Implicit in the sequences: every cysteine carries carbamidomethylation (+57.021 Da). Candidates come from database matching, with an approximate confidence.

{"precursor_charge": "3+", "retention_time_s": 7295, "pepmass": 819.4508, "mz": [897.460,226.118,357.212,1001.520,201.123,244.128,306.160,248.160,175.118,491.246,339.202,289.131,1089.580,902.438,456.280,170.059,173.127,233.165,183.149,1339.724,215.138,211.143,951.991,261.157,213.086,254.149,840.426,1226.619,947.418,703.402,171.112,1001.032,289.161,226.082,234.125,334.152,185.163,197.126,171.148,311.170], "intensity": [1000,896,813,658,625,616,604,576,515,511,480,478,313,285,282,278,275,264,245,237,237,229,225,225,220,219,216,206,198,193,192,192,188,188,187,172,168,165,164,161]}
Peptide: DKLVVSTSSSLLHTAVDLVNETK (confidence 0.90)
Mods: none
Formula: C106H182N28O38
Calculated mass: 2455.3170 Da
Explained intensity: 38%
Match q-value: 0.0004
Assigned peaks:
m/z 226.118: b2-18
m/z 244.128: b2
m/z 248.160: y2
m/z 339.202: b3-18
m/z 357.212: b3
m/z 456.280: b4
m/z 491.246: y4
m/z 703.402: y6
m/z 1001.032: y19(2+)
m/z 1089.580: y10
m/z 1226.619: y11
m/z 1339.724: y12

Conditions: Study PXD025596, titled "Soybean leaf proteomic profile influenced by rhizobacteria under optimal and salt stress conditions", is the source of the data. Sample origin: Glycine max. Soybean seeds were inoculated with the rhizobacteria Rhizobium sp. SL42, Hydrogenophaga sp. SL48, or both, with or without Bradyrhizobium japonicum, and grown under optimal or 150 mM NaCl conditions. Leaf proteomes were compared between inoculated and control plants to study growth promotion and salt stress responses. Recorded for this sample: material: leaf; setting: growth chamber, vermiculite; time: 28 days after planting. Enzyme used for proteolysis: trypsin. Run on Q Exactive HF.